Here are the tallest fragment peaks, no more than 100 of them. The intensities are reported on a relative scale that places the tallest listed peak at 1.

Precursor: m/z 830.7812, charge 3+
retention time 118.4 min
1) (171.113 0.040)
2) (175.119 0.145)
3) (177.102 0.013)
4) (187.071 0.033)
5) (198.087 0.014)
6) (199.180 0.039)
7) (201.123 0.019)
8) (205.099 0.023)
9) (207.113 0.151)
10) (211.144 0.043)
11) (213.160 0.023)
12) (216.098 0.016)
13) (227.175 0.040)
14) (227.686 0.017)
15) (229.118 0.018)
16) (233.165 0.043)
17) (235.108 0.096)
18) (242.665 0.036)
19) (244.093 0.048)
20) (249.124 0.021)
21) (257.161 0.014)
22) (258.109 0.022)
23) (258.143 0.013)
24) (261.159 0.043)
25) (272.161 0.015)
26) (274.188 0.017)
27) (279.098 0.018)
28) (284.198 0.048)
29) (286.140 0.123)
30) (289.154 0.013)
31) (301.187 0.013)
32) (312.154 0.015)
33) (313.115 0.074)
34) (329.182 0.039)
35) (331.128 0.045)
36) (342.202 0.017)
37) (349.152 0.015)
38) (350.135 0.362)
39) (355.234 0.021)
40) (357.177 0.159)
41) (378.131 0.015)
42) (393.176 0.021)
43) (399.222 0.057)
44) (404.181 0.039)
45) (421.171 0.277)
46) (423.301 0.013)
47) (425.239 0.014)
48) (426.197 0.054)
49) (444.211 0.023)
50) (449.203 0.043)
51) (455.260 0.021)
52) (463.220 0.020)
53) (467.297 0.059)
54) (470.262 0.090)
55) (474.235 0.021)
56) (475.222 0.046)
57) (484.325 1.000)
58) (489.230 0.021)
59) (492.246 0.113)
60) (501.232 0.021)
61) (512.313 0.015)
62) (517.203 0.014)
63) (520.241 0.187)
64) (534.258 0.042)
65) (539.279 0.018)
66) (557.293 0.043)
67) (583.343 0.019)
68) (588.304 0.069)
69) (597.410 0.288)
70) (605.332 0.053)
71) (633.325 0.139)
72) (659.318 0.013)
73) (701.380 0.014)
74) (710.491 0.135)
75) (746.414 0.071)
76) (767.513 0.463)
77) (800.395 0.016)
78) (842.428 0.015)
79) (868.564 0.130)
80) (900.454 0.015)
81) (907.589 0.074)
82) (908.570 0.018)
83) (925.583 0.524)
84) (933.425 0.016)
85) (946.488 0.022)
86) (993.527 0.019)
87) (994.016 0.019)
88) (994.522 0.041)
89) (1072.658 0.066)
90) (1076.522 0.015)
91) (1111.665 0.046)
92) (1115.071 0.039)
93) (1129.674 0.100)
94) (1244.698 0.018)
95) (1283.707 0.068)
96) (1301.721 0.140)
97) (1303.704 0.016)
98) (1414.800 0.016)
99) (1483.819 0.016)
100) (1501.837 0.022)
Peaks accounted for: 175.12 = y1, 274.19 = y2, 484.33 = y4, 242.67 = y4^2, 597.41 = y5, 710.49 = y6, 767.51 = y7, 868.56 = y8, 925.58 = y9, 1072.66 = y10, 1129.67 = y11, 1244.70 = y12, 1301.72 = y13, 1414.80 = y14, 1501.84 = y15, 235.11 = b2, 350.14 = b3, 421.17 = b4, 520.24 = b5, 633.33 = b6, 746.41 = b7, 1076.52 = b10, 257.16 = y2-NH3, 467.30 = y4-NH3, 1111.67 = y11-H2O, 1283.71 = y13-H2O, 1483.82 = y15-H2O, 207.11 = a2, 393.18 = a4, 492.25 = a5, 605.33 = a6, 171.11 = internal-AV, 177.10 = internal-GF-CO, 187.07 = internal-DA, 198.09 = internal-QS-H2O, 199.18 = internal-LL-CO, 201.12 = internal-SL, 205.10 = internal-GF, 211.14 = internal-IP, 213.16 = internal-VL, 216.10 = internal-QS, 227.18 = internal-LL, 229.12 = internal-LD, 244.09 = internal-DQ, 258.14 = internal-SLG, 272.16 = internal-TGL, 279.10 = internal-YD, 284.20 = internal-AVL, 286.14 = internal-DAV, 313.12 = internal-DQS-H2O, 329.18 = internal-QSL, 331.13 = internal-DQS, 342.20 = internal-LLD, 357.18 = internal-LDQ, 399.22 = internal-DAVL, 444.21 = internal-LDQS, 449.20 = internal-YDAV, 470.26 = internal-LLDQ
Peptide call: AYDAVLLDQSLGDGFGTGLIPLVR (very high, 99%)
Modified residues: none; Theoretical neutral mass: 2489.3166 Da; Share of listed intensity explained: 85%; Species: Myxococcus xanthus; Residues whose order the peaks leave open: A1-Y2, D8-Q9, P21-L22

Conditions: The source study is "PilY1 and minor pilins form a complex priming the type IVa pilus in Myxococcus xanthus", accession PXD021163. Material from Myxococcus xanthus DK 1622 was analysed. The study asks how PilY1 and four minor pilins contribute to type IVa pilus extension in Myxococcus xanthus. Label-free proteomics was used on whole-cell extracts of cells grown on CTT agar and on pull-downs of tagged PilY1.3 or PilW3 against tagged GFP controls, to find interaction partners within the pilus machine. Experimental condition: strain: DK1622 derivative. enzyme=trypsin. The mass spectrometer was Q Exactive.